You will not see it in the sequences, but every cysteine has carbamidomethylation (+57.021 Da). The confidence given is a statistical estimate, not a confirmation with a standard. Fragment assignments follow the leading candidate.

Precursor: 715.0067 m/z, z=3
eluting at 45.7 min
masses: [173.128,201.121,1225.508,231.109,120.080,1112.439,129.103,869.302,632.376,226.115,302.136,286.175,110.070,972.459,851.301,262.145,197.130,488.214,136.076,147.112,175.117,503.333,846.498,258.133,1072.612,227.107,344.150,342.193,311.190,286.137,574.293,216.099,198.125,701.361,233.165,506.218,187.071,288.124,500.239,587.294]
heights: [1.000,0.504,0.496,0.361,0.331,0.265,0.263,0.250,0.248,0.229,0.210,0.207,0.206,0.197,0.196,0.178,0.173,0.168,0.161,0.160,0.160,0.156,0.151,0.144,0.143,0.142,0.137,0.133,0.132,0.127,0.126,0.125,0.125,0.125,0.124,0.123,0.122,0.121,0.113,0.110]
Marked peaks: 147.112 is y1 +K | 262.145 is y2 +D | 869.302 is y7 | 1112.439 is y9 +DK | 1225.508 is y10 +L | 201.121 is b2 +TV | 129.103 is y1-H2O | 851.301 is y7-H2O | 173.128 is a2 | 187.071 is int(GE) | 286.137 is int(VGE) | 286.175 is int(TAL) | 120.080 is immonium F
Proposed peptide: TVVGEFTALLDKCCSAEDK - 90%
Modified residues: only the fixed ones
Molecular formula: C90H147N23O33S2
Calculated monoisotopic mass: 2141.9973 Da
Share of listed intensity explained: 49%
Protein match: Albumin (ALB, P49065)
Taxon: Oryctolagus cuniculus
Observed mass: 2141.998 Da

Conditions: The sample analysed here came from Oryctolagus cuniculus. The study asks whether 18 generations of selection for daily weight gain in a paternal rabbit line changed semen traits, the seminal plasma and sperm proteome, and fertility, by comparing two groups re-derived from vitrified embryos. These runs form a spectral library: a pool of seminal plasma from both groups, split into gel slices and run in data-dependent mode to support later SWATH quantification. The sample: strain: paternal line R; material: seminal plasma; extract: 1D SDS-PAGE gel slices, in-gel trypsin digest. Digestion enzyme: trypsin. Which instrument? TripleTOF 5600.